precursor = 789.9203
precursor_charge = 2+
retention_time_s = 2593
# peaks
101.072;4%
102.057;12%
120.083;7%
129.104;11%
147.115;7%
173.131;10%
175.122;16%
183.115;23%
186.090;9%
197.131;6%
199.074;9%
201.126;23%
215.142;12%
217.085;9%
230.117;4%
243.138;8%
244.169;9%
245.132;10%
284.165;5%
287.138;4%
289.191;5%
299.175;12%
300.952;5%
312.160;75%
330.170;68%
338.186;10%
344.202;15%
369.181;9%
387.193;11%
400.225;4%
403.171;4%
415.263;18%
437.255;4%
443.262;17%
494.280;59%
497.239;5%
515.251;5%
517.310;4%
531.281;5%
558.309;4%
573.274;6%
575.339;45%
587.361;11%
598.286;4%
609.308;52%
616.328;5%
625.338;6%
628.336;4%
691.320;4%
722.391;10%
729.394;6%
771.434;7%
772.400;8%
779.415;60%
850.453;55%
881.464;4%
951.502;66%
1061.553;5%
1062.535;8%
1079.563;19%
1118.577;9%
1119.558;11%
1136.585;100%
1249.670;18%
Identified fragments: 175.122 y1, 338.186 y2, 437.255 y3, 494.280 y4, 609.308 y5, 722.391 y6, 779.415 y7, 850.453 y8, 951.502 y9, 1079.563 y10, 1136.585 y11, 1249.670 y12, 625.338 y12 2+, 201.126 b2, 330.170 b3, 628.336 b6, 729.394 b7, 1061.553 y10-H2O, 1062.535 y10-NH3, 531.281 y10-H2O 2+, 1118.577 y11-H2O, 1119.558 y11-NH3, 616.328 y12-H2O 2+, 183.115 b2-H2O, 312.160 b3-H2O, 173.131 a2, 186.090 int. GQ, 199.074 int. SE-H2O, 215.142 int. EI-CO, 217.085 int. SE, 230.117 int. QT, 243.138 int. EI, 287.138 int. GQT, 299.175 int. IGQ, 387.193 int. SEIG, 400.225 int. IGQT, 101.072 Imm-Q, 102.057 Imm-E
Proposed sequence: LSEIGQTAGLN(+0.98)GVYR [0.99]
Modified residues: deamidation on N11
Formula: C68H111N19O24
Precursor mass error: +13.4 ppm
Intensity explained: 78%
Bonds covered: 13 of 14
Observed mass: 1577.826 Da

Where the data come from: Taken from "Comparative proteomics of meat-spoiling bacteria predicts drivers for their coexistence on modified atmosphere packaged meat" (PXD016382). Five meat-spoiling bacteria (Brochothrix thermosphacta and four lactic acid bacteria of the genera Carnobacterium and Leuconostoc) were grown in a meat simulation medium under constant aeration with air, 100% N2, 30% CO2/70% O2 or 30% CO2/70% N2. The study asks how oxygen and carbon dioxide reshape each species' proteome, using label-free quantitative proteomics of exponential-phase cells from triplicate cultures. Recorded for this sample: material: bacterial cells; medium: meat simulation medium; time: exponential growth phase. For digestion, trypsin was used. Instrument: Q Exactive HF-X (fragmentation by HCD).